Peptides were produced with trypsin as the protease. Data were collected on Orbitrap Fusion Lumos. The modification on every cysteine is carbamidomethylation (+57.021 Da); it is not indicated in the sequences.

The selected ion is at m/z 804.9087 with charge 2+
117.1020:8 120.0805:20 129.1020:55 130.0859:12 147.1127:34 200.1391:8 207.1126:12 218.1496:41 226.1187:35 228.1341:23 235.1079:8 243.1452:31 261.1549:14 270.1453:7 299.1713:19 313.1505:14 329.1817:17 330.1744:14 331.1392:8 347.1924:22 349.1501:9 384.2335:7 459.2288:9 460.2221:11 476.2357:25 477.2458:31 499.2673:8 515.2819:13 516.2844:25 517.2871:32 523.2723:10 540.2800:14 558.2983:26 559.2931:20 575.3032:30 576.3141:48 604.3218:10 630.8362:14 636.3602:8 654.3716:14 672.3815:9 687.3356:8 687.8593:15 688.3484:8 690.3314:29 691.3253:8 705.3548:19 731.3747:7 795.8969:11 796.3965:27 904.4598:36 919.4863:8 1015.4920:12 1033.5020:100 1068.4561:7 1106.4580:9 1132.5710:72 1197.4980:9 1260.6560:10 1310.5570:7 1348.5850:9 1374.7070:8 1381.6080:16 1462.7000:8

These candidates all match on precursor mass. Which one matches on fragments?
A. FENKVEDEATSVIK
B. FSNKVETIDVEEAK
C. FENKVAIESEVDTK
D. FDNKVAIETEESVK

The answer is B.

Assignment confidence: high, 99%
Marked peaks:
120.0805,imm(F)
129.1020,y1-H2O+
130.0859,y1-NH3+
147.1127,y1+
200.1391,y2-H2O+
207.1126,a2+
218.1496,y2+
235.1079,b2+
243.1452,internal NK
329.1817,y3-H2O+
330.1744,internal SNK
331.1392,b3-H2O+
347.1924,y3+
349.1501,b3+
460.2221,b4-NH3+
476.2357,y4+
477.2458,b4+
558.2983,b5-H2O+
575.3032,y5+
576.3141,b5+
630.8362,y11++
687.8593,y12++
690.3314,y6+
705.3548,b6+
731.3747,y13++
795.8969,p-H2O++
796.3965,p-NH3++
904.4598,y8+
919.4863,b8+
1015.4920,y9-H2O+
1033.5020,y9+
1132.5710,y10+
1260.6560,y11+
1374.7070,y12+
1462.7000,b13+